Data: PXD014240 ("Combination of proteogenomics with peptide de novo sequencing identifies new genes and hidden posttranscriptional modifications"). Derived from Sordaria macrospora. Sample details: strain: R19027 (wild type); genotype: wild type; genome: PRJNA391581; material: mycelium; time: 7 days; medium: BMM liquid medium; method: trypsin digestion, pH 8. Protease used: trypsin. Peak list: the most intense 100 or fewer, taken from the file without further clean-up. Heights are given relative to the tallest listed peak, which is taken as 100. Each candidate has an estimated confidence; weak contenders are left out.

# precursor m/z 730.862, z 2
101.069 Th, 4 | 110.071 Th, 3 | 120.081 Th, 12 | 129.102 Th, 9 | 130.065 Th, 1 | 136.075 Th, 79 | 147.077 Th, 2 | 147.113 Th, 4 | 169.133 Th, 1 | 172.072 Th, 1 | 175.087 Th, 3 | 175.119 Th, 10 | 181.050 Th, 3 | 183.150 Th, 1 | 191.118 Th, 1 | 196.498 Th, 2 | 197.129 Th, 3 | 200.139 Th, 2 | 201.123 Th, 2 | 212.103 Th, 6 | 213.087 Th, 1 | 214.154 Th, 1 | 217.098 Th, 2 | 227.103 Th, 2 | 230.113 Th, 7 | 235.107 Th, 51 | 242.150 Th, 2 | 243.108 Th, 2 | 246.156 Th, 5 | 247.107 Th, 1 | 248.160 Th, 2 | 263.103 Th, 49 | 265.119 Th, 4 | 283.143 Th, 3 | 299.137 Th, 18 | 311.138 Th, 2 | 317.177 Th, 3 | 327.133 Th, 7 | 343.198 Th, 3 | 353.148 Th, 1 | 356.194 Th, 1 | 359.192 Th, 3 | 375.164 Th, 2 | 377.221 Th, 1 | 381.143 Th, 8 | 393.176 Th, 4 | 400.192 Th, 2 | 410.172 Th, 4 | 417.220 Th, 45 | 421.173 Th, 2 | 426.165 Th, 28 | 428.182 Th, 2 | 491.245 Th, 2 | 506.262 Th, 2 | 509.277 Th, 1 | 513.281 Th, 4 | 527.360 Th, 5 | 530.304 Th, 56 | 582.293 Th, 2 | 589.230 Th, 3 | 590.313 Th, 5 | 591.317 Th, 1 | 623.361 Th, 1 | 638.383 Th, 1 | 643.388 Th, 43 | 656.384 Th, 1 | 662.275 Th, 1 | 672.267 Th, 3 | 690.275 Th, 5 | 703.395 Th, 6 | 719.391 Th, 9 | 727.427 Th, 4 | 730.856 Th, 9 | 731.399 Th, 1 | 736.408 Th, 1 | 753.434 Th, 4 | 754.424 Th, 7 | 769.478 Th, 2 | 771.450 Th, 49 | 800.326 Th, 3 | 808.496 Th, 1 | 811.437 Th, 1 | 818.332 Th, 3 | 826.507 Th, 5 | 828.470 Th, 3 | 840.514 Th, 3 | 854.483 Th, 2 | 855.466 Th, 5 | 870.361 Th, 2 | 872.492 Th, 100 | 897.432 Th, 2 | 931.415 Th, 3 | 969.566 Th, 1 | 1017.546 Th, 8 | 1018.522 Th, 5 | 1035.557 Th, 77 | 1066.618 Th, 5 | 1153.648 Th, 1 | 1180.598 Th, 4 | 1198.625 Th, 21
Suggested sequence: DFYYTQIIGNAR [0.99]
Chemical formula: C67H97N17O20
Theoretical neutral mass: 1459.7096 Da
Bonds covered: 9 of 11
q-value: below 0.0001
Taxon: Sordaria macrospora
Annotated peaks: y1 +R at 175.119; y2 +A at 246.156; y4 +GN at 417.220; y5 +I at 530.304; y6 +I at 643.388; y7 +Q at 771.450; y8 +T at 872.492; y9 +Y at 1035.557; y10 +Y at 1198.625; b2 +DF at 263.103; b3 +Y at 426.165; b4 +Y at 589.230; b5 +T at 690.275; b6 +Q at 818.332; b7 +I at 931.415; y4-NH3 at 400.192; y5-NH3 at 513.281; y7-NH3 at 754.424; y8-H2O at 854.483; y8-NH3 at 855.466; y9-H2O at 1017.546; y9-NH3 at 1018.522; y9-H2O++ at 509.277; y10-H2O at 1180.598; b5-H2O at 672.267; b6-H2O at 800.326; a2 at 235.107; int(GN) at 172.072; int(TQ-H2O) at 212.103; int(QI-CO) at 214.154; int(TQ) at 230.113; int(QI) at 242.150; int(GNA) at 243.108; int(YT-H2O) at 247.107; int(YT) at 265.119; int(FY-CO) at 283.143; int(YY-CO) at 299.137; int(FY) at 311.138; int(YY) at 327.133; int(TQI) at 343.198; int(IGNA) at 356.194; int(YTQ-H2O) at 375.164; int(YTQ) at 393.176; int(YYT-H2O) at 410.172; int(YYT) at 428.182; int(YTQI) at 506.262; immonium Q at 101.069; immonium F at 120.081; immonium Y at 136.075